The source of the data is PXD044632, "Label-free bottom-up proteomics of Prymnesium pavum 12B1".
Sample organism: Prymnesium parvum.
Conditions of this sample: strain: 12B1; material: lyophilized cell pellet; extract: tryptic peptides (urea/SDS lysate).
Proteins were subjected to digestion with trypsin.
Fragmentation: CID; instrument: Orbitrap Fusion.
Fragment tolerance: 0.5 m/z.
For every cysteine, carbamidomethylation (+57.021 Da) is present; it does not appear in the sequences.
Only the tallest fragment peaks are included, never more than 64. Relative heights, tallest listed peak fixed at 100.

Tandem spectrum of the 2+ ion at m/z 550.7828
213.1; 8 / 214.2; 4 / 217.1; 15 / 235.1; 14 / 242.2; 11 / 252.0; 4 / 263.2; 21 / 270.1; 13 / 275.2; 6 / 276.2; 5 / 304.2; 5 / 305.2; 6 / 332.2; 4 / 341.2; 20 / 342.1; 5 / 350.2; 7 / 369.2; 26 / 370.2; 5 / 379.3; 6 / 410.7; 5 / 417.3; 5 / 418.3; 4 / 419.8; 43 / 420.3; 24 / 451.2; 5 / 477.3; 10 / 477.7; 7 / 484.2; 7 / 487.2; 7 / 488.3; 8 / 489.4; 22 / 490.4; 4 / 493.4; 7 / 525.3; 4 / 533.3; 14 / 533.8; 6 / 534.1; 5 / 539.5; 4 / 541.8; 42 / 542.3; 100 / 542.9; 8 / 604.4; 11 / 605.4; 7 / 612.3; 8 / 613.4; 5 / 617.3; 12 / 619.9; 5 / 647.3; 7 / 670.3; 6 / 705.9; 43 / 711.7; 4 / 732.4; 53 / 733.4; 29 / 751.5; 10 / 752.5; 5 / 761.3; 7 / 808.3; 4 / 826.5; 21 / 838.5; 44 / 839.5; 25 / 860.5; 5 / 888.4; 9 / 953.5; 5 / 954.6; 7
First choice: FDSFDTIKK [99%]
Modified residues: none
Calculated monoisotopic mass: 1099.5550 Da
Error: -3.6 ppm
Cleavages seen: 7 of 8
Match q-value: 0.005
Source protein: Branched-chain-amino-acid transaminase (AB1Y20_015676, A0AB34K0Y0)
Residues: 319-327
Organism: Prymnesium parvum
Precursor neutral mass: 1099.551 Da
Interpreted peaks: y(2) (275.2); y(4) (489.4); y(5) (604.4); y(6) (751.5); y(7) (838.5); y(7) 2+ (419.8); y(8) (953.5); y(8) 2+ (477.3); b(2) (263.2); b(3) (350.2); b(5) (612.3); b(7) (826.5); b(8) (954.6); b(3)-H2O (332.2); b(7)-H2O (808.3); a(2) (235.1); p-H2O 2+ (541.8); y(4) isotope (490.4); y(6) isotope (752.5); y(7) isotope (839.5)